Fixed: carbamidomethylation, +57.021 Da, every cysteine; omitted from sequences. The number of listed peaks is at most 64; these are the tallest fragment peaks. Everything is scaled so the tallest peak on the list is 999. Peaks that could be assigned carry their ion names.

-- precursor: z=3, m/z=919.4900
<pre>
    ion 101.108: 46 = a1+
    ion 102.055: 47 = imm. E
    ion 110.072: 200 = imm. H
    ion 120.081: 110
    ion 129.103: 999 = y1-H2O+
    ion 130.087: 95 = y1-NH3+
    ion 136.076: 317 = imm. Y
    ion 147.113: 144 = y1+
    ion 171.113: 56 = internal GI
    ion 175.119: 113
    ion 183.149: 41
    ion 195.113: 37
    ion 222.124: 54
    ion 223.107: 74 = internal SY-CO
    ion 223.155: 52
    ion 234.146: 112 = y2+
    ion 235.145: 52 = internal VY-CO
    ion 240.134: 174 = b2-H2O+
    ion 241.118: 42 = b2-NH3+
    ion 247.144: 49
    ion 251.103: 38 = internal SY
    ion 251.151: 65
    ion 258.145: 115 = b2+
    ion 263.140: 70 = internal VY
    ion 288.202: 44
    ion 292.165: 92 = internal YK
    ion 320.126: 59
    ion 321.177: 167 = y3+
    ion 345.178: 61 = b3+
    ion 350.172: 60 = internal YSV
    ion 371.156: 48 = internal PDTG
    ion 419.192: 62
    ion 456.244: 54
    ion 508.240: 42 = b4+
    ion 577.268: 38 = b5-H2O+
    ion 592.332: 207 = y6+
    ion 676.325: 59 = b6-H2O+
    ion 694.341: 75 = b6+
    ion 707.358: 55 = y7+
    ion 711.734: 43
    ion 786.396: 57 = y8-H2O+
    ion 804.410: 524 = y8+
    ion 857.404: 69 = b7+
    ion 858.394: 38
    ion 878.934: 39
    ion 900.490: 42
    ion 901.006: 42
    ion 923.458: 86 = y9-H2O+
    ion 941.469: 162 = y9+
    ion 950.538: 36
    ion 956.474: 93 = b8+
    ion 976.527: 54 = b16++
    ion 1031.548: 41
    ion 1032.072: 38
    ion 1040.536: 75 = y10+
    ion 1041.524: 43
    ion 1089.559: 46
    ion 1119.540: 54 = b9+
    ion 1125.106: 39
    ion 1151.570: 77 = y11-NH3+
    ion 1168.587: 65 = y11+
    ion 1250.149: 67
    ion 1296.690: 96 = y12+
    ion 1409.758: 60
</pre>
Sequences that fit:
1) KESYSVYVYKVLKQVHPDTGISSK via the M+1 peak, probability 80%
2) KESYSVYVYKVLKQ(+0.98)VHPDTGISSK, probability 10%
Either deamidation, or the instrument picked a heavier isotope.
Precursor neutral mass: 2755.448 Da (M+1 peak)

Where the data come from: Species: Homo sapiens. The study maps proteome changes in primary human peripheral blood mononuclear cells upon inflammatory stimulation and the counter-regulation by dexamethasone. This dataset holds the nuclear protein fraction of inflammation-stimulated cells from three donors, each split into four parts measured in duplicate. Sample details: material: peripheral blood mononuclear cells; treatment: inflammatory stimulation; extract: nuclear proteins; method: Q Exactive LC-MS/MS. Protease: trypsin. How were the ions fragmented? By HCD.